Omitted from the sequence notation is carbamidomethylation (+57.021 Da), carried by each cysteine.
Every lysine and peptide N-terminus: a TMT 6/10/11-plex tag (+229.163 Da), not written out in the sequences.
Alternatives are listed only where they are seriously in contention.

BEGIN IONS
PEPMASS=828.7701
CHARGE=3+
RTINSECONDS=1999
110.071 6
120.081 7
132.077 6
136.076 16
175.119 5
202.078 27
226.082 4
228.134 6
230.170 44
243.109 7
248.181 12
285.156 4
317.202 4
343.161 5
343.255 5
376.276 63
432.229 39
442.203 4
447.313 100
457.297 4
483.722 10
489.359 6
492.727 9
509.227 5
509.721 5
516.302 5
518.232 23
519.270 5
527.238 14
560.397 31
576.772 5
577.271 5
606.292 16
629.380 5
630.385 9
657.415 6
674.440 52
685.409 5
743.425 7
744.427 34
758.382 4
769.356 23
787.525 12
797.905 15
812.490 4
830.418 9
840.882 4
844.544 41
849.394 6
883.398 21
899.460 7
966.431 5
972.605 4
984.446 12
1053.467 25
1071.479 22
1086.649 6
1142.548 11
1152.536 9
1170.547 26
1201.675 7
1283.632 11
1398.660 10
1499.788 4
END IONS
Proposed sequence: SN[Deamidated]SSYNTSVLDNQGLNLAK
Confidence in the match: possible, 50%
Alternatives: SN[Deamidated]SSYNTSVLDNQGLNIAK - possible, 50%
The I/L forms fit the peaks equally well.
Precursor neutral mass: 2483.288 Da
Identified fragments (first sequence): 136.076 is imm Y; 228.134 is LN internal; 230.170 is tag ion; 243.109 is NQ internal; 285.156 is GLN internal; 317.202 is b1; 343.161 is LDN internal; 376.276 is y1; 432.229 is b2; 447.313 is y2; 560.397 is y3; 606.292 is b4; 657.415 is y4-17; 674.440 is y4; 769.356 is b5; 787.525 is y5; 844.544 is y6; 883.398 is b6; 966.431 is b7-18; 972.605 is y7; 984.446 is b7; 1053.467 is b8-18; 1071.479 is b8; 1086.649 is y8; 1142.548 is a9; 1152.536 is b9-18; 1170.547 is b9; 1201.675 is y9; 1283.632 is b10; 1398.660 is b11

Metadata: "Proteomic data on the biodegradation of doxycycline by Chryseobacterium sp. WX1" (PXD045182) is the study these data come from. The sample is from Chryseobacterium sp. P567. Cells lysed in 8 M urea/1% SDS with sonication, BCA quantified, reduced, alkylated, digested; peptides TMT-labelled, pooled, fractionated by high-pH C18 UPLC; fractions analysed on Orbitrap Exploris 480. Experimental condition: strain: WX1; material: cells; time: 24 h; medium: doxycycline degradation medium. The proteins underwent trypsin digestion. Mass spectrometer Orbitrap Exploris 480, fragmentation HCD.